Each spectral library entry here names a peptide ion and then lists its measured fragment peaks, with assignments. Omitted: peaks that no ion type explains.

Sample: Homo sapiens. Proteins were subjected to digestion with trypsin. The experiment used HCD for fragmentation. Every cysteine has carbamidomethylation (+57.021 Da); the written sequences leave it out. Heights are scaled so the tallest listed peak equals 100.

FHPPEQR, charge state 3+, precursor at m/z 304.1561
110.072 | 33 imm(H)
120.081 | 96 imm(F)
158.093 | 11 y_1-NH3+
167.118 | 11 int. PP-CO
175.119 | 36 y_1+
195.113 | 10 int. PP
235.119 | 25 int. HP
256.135 | 10 y_4-H2O++
257.140 | 16 a_2+
265.141 | 7 y_4++
285.135 | 100 b_2+
285.166 | 11 y_2-H2O+
286.152 | 53 y_2-NH3+
298.152 | 6 precursor-H2O+++
313.666 | 30 y_5++
324.155 | 12 int. PPE
364.177 | 22 b_3-H2O+
373.191 | 31 y_6-H2O++
382.188 | 82 b_3+
414.209 | 97 y_3-H2O+
432.221 | 39 y_3+
451.244 | 12 a_4+
479.240 | 28 b_4+
511.266 | 8 y_4-H2O+
512.249 | 7 y_4-NH3+
529.273 | 30 y_4+
626.326 | 14 y_5+
Confidence: 95%

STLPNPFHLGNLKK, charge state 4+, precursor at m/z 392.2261
110.072 | 40 imm(H)
120.081 | 69 imm(F)
129.103 | 100 y_1-H2O+
130.087 | 54 y_1-NH3+
147.113 | 83 y_1+
161.092 | 35 a_2+
171.077 | 18 b_2-H2O+
189.087 | 29 b_2+
284.163 | 21 b_3-H2O+
382.189 | 17 int. PFH
405.255 | 21 y_7++
422.249 | 30 y_11+++
527.315 | 60 y_9++
559.357 | 37 y_5+
575.827 | 18 y_10-NH3++
672.439 | 38 y_6+
809.502 | 28 y_7+
Confidence: 99%